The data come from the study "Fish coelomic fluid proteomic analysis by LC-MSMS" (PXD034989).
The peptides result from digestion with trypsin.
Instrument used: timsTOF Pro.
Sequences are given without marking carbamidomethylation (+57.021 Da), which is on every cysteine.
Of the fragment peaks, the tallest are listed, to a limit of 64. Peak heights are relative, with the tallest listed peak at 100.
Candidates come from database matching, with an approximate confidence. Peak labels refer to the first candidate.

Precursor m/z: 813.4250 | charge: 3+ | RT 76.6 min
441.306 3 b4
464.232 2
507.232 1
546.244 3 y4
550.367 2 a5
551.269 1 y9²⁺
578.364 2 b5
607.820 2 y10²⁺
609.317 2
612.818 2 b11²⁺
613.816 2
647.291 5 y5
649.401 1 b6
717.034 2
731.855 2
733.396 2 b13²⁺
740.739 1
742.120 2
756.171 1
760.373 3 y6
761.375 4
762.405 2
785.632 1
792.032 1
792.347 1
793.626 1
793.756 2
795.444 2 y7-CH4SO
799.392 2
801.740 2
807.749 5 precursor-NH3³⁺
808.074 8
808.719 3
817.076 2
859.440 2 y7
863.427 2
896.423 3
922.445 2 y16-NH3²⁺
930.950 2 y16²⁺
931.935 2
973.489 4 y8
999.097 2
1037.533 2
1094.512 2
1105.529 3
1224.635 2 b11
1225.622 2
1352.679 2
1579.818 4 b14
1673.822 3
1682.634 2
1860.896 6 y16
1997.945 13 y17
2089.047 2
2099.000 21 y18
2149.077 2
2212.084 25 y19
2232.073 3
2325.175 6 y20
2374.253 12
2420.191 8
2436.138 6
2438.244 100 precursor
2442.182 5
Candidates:
1) IILTHADLTMDIQNVITHSM(+15.99)R (99%)
PTMs: oxidation on M20
Precursor error: +3.0 ppm
Bond coverage: 13 of 20
Order not fixed by the main ion series: D7-D11, H18-R21